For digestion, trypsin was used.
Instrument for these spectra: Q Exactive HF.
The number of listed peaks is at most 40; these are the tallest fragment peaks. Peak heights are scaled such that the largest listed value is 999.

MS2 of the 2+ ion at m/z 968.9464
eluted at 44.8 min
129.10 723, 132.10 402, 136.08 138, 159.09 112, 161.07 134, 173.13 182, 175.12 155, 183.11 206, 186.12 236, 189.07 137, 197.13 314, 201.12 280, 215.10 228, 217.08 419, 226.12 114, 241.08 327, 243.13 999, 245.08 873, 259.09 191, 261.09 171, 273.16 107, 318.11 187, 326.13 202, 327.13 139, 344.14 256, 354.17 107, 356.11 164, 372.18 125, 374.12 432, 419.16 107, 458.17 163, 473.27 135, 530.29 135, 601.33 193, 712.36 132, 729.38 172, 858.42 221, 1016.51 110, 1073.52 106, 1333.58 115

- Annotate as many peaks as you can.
  132.10 -> y1, 201.12 -> b2, 473.27 -> b5, 530.29 -> b6, 601.33 -> b7, 729.38 -> b8, 858.42 -> b9, 1016.51 -> b11, 1073.52 -> b12, 1333.58 -> b14, 243.13 -> y2-H2O, 372.18 -> y3-H2O, 183.11 -> b2-H2O, 712.36 -> b8-NH3, 173.13 -> a2, 273.16 -> SGK internal, 318.11 -> GME internal, 326.13 -> EVD-H2O internal, 344.14 -> EVD internal, 374.12 -> DEE internal, 419.16 -> TGME internal

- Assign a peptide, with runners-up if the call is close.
  LSSGKGAQEGTGMEVDEEL [0.99]

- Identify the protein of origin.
  26S proteasome regulatory subunit rpn11 (ALT_4524, A0AAN4PJE5, Aspergillus lentulus), residues 317 to 335.

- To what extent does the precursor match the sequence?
  The computed m/z is 968.9439; the error is therefore +2.6 ppm.